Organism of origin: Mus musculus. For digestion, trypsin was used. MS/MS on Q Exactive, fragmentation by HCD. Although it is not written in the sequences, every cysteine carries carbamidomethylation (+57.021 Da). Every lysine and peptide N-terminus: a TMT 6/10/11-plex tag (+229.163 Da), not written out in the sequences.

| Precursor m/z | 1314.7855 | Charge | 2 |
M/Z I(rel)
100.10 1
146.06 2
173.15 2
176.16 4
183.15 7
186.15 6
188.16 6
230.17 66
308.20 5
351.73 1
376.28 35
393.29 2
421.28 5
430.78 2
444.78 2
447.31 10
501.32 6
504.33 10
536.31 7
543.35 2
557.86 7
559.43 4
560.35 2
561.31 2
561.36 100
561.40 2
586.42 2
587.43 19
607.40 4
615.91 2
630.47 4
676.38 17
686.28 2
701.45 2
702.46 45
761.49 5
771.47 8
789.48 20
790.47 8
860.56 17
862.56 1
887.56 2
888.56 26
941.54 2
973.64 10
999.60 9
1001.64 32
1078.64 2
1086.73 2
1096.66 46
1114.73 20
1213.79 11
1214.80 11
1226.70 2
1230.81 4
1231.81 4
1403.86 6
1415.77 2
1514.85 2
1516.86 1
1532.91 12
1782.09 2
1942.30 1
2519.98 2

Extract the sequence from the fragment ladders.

The precursor appears at m/z 1314.7855 with charge 2+; its neutral mass is 2627.556 Da.

Here is the y series, read from the C-terminus and starting from water plus a proton (19.018):
y1 376.28: +357.26 = K(+229.16)
y2 447.31: +71.03 = A
y3 504.33: +57.02 = G
y4 561.36: +57.03 = G
y5 676.38: +115.02 = D
y? 999.60: +323.22 = a stretch that the mass alone does not identify
y? 1096.66: +97.06 = P
y? 1415.77: +319.11 = a stretch that the mass alone does not identify
y? 1514.85: +99.08 = V
What remains between the final y ion and the whole peptide (MH+)? 1113.71 = a stretch that the mass alone does not identify

With a proton (1.007) as the starting point, the b ladder from the N-terminus reads:
b1 587.43: +586.42 = K(+229.16) with the terminal +229.16
b2 702.46: +115.03 = D
b3 789.48: +87.02 = S
b4 888.56: +99.08 = V
b5 1001.64: +113.08 = L/I
b6 1114.73: +113.09 = L/I
b7 1213.79: +99.06 = V
b8 1403.86: +190.07 = W(+3.99)
b9 1532.91: +129.05 = E

Putting the steps together: KDSVLLVW(kyn)EP[gap 323.22]DGGAK. This is not a full sequence. L = Leu or Ile.

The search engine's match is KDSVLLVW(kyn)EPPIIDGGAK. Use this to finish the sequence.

323.22 Da is PII, whose residues add up to 323.221.
Its calculated mass is 2627.551 Da, and the precursor gives 2627.556.

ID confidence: fairly high
Peak labels:
230.17  tag ion
308.20  PPI internal
376.28  y_1
421.28  PPII internal
447.31  y_2
504.33  y_3
536.31  PPIID internal
543.35  y_4-H2O
559.43  a_1
561.36  y_4
587.43  b_1
676.38  y_5
702.46  b_2
761.49  a_3
771.47  b_3-H2O
789.48  b_3
860.56  a_4
888.56  b_4
973.64  a_5
999.60  y_8
1001.64  b_5
1078.64  y_9-H2O
1086.73  a_6
1096.66  y_9
1114.73  b_6
1213.79  b_7
1214.80  b_7 isotope
1403.86  b_8
1415.77  y_11
1514.85  y_12
1532.91  b_9